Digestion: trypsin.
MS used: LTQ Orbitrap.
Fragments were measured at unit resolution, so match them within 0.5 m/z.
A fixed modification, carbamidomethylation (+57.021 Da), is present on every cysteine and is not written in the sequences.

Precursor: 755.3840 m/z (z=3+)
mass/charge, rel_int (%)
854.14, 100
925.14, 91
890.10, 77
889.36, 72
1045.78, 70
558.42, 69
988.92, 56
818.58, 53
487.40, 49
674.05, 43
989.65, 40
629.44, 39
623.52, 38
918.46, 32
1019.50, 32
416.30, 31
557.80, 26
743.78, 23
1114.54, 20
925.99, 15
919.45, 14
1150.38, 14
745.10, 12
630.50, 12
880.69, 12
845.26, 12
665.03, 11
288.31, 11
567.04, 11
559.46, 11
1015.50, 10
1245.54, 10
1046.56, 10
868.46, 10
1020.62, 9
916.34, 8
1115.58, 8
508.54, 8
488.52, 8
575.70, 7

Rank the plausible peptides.
LKTHAMSVFVMTCEAAAQLR 99%

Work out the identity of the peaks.
288.31 y2+; 416.30 y3+; 487.40 y4+; 488.52 y4+ isotope; 508.54 b9++; 557.80 b10++; 558.42 y5+; 559.46 y5+ isotope; 567.04 y10-H2O++; 575.70 y10++; 623.52 b11++; 629.44 y6+; 630.50 y6+ isotope; 665.03 b12-H2O++; 674.05 b12++; 745.10 b13-H2O++; 818.58 b14++; 854.14 b15++; 868.46 b8+; 880.69 b16-H2O++; 889.36 b16++; 916.34 b17-H2O++ or b17-NH3++; 918.46 y8+; 919.45 y8+ isotope; 925.14 b17++; 988.92 b18++; 1015.50 b9+; 1019.50 y9+; 1020.62 y9+ isotope; 1045.78 b19++; 1114.54 b10+; 1115.58 b10+ isotope; 1150.38 y10+; 1245.54 b11+